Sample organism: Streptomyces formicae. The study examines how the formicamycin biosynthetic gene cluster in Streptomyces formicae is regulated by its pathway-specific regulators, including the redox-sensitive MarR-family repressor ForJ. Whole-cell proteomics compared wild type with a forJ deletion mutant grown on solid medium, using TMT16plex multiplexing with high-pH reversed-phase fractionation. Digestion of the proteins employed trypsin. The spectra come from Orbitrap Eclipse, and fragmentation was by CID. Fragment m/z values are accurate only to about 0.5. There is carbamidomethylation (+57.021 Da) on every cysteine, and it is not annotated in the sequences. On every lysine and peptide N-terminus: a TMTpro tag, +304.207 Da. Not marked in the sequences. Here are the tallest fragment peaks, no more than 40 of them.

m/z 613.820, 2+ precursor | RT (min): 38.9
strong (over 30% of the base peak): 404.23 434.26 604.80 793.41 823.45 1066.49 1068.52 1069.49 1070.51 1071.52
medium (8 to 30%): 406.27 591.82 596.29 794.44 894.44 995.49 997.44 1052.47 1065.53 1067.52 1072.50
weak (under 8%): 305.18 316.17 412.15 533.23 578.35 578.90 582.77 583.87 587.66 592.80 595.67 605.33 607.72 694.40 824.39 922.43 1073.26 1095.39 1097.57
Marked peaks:
mz,ion
316.17,y3-NH3
404.23,y4
406.27,a1
434.26,b1
533.23,y5
604.80,parent-H2O^2+
694.40,b3
793.41,y7
794.44,y7 isotope
823.45,b4
824.39,b4 isotope
894.44,b5
995.49,b6
1052.47,b7
What it could be:
#1 EPYEATGR [99%]
Mods: only the fixed ones
Chemical formula: C47[13C]7H84N12[15N]2O18
Monoisotopic mass: 1225.6264 Da
Intensity explained: 47%
Backbone bonds with an ion: 6 of 7
Taxon: Streptomyces formicae
Measured neutral mass: 1225.625 Da
Residues the ladder does not order: P2-Y3